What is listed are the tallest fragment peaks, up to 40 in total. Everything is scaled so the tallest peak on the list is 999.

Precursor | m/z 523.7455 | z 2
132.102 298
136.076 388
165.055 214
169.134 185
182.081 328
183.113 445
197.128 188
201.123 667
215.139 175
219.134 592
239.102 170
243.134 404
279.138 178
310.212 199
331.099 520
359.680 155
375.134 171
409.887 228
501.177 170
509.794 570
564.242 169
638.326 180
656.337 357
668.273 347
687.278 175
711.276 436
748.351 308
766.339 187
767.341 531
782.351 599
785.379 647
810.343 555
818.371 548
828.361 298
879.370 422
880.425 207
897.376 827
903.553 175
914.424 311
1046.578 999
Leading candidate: EVTDHM(+15.99)VSL - 90%
Modifications: oxidation on M6
Mass error: +1.4 ppm
Explained intensity: 31%
Cleavages seen: 3 of 8
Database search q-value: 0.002
Protein's organism: Homo sapiens
Neutral mass: 1045.476 Da
Matched peaks:
132.10: y(1)+
201.12: a(2)+
219.13: y(2)+
501.18: internal-TDHM(+15.99)
564.24: b(5)-H2O+
711.28: b(6)-H2O+
810.34: b(7)-H2O+
818.37: y(7)+
828.36: b(7)+
897.38: b(8)-H2O+

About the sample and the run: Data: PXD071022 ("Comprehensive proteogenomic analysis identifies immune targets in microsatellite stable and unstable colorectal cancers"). Material from Homo sapiens was analysed. Sample details: material: primary tumor tissue (large intestine); clinical group: colorectal adenocarcinoma; extract: HLA class I peptides (W6/32 immunoprecipitation). Enzyme field: none; sample not digested. Spectra were acquired on Orbitrap Ascend.